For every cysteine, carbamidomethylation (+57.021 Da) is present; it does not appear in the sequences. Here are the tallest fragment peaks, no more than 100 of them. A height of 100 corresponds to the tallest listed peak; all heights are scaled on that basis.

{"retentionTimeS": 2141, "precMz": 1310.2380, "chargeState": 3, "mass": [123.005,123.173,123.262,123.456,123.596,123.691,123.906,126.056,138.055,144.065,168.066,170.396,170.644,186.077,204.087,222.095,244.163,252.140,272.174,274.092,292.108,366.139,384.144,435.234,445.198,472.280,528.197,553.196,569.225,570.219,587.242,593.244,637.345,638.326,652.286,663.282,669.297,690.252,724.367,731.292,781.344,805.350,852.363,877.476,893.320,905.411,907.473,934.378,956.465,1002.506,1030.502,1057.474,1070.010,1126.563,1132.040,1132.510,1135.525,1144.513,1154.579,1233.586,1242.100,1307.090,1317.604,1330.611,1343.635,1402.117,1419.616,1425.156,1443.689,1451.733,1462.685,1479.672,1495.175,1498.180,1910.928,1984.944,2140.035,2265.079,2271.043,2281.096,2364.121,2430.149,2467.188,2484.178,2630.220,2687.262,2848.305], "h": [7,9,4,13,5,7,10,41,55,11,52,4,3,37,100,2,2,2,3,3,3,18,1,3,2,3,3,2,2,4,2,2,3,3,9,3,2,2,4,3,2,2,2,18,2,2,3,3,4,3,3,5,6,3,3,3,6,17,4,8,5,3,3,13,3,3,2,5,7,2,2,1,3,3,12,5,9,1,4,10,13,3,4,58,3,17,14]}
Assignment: TINGIHSNISVSYLEGCYPR carrying about 1648 Da of N-glycan of unsettled composition, taking the precursor as the M+1 isotope peak
How sure: very likely
Observed mass: 3927.692 Da
Fragment ions: y2 272.174, y3 435.234, y5 652.286, y6 781.344, y8 1057.474, y9 1144.513, y11 1330.611, y12 1443.689, HexNAc fragment oxonium 138.055, HexNAc fragment oxonium 144.065, HexNAc-2H2O oxonium 168.066, HexNAc-H2O oxonium 186.077, HexNAc oxonium 204.087, HexHexNAc oxonium 366.139, Hex2HexNAc oxonium 528.197, Y1++ 1242.100, Y2++ 1343.635, Y3 2848.305

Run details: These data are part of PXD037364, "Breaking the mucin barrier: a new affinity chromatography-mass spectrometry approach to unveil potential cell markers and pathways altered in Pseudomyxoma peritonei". Organisms in this study: Homo sapiens and Trypanosoma cruzi cruzi. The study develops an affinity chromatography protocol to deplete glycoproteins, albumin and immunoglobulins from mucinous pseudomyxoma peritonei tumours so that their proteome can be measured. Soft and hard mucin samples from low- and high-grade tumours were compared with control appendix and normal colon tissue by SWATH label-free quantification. The enzyme used for digestion was trypsin. The mass spectrometer used for acquisition was TripleTOF 6600.